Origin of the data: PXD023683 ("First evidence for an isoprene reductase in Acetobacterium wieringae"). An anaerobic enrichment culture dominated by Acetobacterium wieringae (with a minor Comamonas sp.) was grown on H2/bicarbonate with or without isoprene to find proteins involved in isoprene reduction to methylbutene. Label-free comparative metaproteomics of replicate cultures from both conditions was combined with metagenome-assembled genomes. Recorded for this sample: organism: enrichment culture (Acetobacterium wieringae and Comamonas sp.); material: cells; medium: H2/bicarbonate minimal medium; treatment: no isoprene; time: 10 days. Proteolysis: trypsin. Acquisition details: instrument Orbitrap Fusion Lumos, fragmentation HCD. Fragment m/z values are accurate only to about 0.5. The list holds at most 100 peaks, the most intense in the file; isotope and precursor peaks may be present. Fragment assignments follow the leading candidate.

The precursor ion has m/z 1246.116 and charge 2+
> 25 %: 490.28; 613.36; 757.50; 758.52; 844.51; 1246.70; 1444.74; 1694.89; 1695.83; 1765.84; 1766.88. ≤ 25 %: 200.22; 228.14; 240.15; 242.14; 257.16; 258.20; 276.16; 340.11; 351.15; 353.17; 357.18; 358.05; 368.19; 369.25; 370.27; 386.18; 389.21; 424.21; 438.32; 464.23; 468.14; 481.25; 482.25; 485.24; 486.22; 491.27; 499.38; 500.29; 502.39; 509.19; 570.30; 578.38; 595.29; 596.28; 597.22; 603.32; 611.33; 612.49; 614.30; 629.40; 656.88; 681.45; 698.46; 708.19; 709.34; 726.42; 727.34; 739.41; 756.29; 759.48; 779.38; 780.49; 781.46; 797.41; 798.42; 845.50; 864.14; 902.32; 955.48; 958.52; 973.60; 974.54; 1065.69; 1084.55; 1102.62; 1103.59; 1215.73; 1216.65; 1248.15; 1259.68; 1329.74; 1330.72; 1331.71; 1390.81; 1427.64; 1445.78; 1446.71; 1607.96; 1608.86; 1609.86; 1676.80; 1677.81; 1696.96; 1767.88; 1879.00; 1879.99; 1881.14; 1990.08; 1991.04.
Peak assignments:
a2: 200.22
b2: 228.14
y2-H2O: 258.20
y2: 276.16
b3-NH3: 340.11
b3: 357.18
b3 isotope: 358.05
y3: 389.21
b4-NH3: 468.14
b4: 485.24
b4 isotope: 486.22
y4: 490.28
y4 isotope: 491.27
b5-H2O: 595.29
y5: 603.32
b5: 613.36
b5 isotope: 614.30
a6: 698.46
b6-NH3: 709.34
b6: 726.42
b6 isotope: 727.34
y7-H2O: 739.41
y7: 757.50
y7 isotope: 758.52
b7-H2O: 779.38
b7-NH3: 780.49
b7-NH3 isotope: 781.46
b7: 797.41
b7 isotope: 798.42
y8: 844.51
y8 isotope: 845.50
y9-H2O: 955.48
y9: 973.60
y9 isotope: 974.54
y10-H2O: 1084.55
y10: 1102.62
y10 isotope: 1103.59
y11: 1215.73
y11 isotope: 1216.65
b11-NH3: 1259.68
y12: 1329.74
y12 isotope: 1330.72
y13-NH3: 1427.64
y13: 1444.74
y13 isotope: 1445.78
y14: 1607.96
y14 isotope: 1608.86
y15-H2O: 1676.80
y15-NH3: 1677.81
y15: 1694.89
y15 isotope: 1695.83
y16: 1765.84
y16 isotope: 1766.88
y17: 1879.00
y17 isotope: 1879.99
y18-NH3: 1990.08
y18-NH3 isotope: 1991.04
Assignment: NLEQQLASYDNLEESPGLTIEK
Confidence: very high, 99%
Lower-ranked matches: none close
Modifications: none
Formula: C107H171N27O41
Theoretical neutral mass: 2490.2126 Da
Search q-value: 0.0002
Order not fixed by the main ion series: N1-L2, P16-G17, E21-K22